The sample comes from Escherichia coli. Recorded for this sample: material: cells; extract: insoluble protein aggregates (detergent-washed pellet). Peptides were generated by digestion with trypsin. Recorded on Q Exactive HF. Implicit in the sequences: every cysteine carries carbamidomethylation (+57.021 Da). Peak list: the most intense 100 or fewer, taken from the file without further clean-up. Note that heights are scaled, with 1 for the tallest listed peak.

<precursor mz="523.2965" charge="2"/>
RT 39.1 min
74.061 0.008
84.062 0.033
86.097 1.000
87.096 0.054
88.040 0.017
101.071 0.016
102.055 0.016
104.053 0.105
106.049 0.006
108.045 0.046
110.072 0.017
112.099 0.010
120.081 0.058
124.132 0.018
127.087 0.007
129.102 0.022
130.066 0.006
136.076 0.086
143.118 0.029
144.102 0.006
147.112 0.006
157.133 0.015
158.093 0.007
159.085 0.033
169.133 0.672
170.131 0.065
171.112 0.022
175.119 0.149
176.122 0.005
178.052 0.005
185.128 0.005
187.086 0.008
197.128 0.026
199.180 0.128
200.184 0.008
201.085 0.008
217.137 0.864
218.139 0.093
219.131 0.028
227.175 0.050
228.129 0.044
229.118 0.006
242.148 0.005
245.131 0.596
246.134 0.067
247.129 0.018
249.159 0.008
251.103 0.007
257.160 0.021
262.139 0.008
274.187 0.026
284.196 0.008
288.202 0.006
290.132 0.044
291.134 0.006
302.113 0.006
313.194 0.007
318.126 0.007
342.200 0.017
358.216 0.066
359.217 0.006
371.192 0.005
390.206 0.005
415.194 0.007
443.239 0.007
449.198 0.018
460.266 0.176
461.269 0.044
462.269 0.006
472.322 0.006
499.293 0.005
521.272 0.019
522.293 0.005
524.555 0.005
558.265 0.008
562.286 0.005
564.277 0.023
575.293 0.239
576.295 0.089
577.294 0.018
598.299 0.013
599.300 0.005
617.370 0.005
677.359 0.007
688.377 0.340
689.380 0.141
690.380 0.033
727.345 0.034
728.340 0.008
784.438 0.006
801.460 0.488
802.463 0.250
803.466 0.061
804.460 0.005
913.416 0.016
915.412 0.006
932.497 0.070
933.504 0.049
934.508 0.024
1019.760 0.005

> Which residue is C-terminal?
Arginine (R).

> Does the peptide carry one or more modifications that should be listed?
Negative.

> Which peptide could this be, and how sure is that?
1. LMIIDWVR (confident, 99%)

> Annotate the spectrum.
86.097: immonium L/I, 88.040: immonium D, 104.053: immonium M, 158.093: y1-17, 175.119: y1, 176.122: y1 isotope, 199.180: int II-28, 200.184: int II-28 isotope, 217.137: a2, 218.139: a2 isotope, 227.175: int II, 229.118: int ID, 245.131: b2, 246.134: b2 isotope, 257.160: y2-17, 274.187: y2, 302.113: int DW, 342.200: int IID, 358.216: b3, 359.217: b3 isotope, 415.194: int IDW, 443.239: y3-17, 460.266: y3, 461.269: y3 isotope, 462.269: y3 2nd isotope, 558.265: y4-17, 575.293: y4, 576.295: y4 isotope, 577.294: y4 2nd isotope, 688.377: y5, 689.380: y5 isotope, 690.380: y5 2nd isotope, 784.438: y6-17, 801.460: y6, 802.463: y6 isotope, 803.466: y6 2nd isotope, 932.497: y7, 933.504: y7 isotope, 934.508: y7 2nd isotope

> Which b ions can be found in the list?
b2 and b3.